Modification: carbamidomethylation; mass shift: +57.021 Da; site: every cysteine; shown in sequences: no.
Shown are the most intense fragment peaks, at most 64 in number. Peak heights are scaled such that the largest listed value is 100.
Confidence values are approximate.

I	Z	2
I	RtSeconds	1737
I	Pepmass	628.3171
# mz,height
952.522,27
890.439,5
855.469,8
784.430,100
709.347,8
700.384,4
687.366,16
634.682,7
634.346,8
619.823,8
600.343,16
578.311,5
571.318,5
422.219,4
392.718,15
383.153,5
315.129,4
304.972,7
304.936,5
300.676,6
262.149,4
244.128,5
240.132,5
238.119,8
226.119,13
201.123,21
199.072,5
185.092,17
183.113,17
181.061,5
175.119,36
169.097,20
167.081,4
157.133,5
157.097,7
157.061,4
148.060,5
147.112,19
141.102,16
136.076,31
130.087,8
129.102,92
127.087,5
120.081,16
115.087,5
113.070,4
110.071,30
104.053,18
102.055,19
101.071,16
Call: ESSPAPSPQISR
Estimated confidence: 99%
Other contenders: none found
Calculated mass: 1254.6204 Da
Matched intensity: 37%
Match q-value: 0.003
Protein match: Connector enhancer of kinase suppressor of ras 2 (DPMN_046561, A0A9D4I2B7)
Residues whose order the peaks leave open: E1-S3, P8-I10
Fragment ions: Q immonium (101.071) | a1 (102.055) | y1 (175.119) | b2-H2O (199.072) | y2 (262.149) | b4-H2O (383.153) | y7++ (392.718) | y5 (600.343) | y6 (687.366) | y7 (784.430) | y8 (855.469) | y9 (952.522)

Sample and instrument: organism=Dreissena polymorpha. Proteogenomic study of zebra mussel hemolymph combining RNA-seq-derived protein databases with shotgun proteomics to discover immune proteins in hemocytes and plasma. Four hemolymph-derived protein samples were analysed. The protease used was trypsin. Instrument: Q Exactive.